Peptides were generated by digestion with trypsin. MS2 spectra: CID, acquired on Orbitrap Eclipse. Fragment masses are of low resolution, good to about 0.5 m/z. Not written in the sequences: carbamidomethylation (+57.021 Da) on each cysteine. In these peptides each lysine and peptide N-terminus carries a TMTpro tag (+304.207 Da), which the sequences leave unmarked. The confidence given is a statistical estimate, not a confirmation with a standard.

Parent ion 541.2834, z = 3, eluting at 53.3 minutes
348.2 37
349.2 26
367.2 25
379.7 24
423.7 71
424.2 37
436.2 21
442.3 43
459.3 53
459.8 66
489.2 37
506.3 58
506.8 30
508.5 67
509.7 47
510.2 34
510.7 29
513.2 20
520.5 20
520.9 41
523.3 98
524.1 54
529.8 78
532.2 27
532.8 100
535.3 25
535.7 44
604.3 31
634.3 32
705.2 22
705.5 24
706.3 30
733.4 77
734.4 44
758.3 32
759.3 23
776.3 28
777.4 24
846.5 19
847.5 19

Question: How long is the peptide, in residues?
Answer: Number of residues: 12.

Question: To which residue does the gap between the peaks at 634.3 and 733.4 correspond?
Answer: Measured gap 99.1 versus residue mass 99.1: a match to valine (V).

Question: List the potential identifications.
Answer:
1. EAEVLATDEQGR (confidence 99%)

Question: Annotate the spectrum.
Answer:
379.7	y7-H2O++
436.2	y8-H2O++
459.3	b6++
489.2	y4
510.2	b7++
535.3	p-H2O+++
604.3	y5
634.3	b3
705.2	y6
733.4	b4
734.4	b4 13C
776.3	y7
846.5	b5

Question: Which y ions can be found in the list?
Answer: y4, y5, y6 and y7.

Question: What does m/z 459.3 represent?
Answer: m/z 459.3, ion b6++, the first 6 residues (EAEVLA), charge 2+.

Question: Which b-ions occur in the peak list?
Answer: b3, b4, b5, b6 and b7.